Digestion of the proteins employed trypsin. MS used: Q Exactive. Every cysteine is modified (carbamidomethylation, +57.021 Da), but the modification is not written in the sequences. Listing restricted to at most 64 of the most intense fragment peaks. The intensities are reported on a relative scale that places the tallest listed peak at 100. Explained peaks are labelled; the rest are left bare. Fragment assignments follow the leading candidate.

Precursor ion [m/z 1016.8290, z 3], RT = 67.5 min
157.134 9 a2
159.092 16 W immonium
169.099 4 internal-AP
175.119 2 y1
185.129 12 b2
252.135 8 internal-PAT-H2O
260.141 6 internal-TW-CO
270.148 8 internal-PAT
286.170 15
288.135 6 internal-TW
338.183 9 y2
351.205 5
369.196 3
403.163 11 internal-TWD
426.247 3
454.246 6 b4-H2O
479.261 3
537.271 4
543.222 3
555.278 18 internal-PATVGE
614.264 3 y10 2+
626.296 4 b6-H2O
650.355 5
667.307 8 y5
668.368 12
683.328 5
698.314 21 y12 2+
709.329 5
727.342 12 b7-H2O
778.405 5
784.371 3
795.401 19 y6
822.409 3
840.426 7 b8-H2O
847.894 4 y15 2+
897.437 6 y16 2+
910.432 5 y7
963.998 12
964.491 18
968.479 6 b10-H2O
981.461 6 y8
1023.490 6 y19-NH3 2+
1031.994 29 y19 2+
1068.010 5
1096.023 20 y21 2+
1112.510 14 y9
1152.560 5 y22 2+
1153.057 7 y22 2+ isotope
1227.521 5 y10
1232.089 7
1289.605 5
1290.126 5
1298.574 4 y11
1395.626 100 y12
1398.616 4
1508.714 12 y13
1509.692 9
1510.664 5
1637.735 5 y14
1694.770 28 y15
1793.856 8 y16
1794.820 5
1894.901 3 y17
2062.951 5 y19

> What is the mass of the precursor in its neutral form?
3047.465 Da, calculated as (m/z − 1.00728) × 3.

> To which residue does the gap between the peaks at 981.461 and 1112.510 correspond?
Difference 131.049, in line with methionine (M) (residue mass 131.040).

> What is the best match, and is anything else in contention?
#1 ALTWDGTIGAPATVGEIPADMADKAEEYR - almost certain

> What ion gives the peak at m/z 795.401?
m/z 795.401 is y6: the last 6 residues (KAEEYR), charge 1+.

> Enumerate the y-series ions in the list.
y1, y2, y5, y6, y7, y8, y9, y10, y11, y12, y13, y14, y15, y16, y17, y19, y21 and y22.

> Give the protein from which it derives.
Elongation factor G (fusA, Q57CQ5), residues 188 to 216.

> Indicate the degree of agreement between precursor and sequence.
m/z calculated: 1016.8255. Resulting error: +3.5 ppm.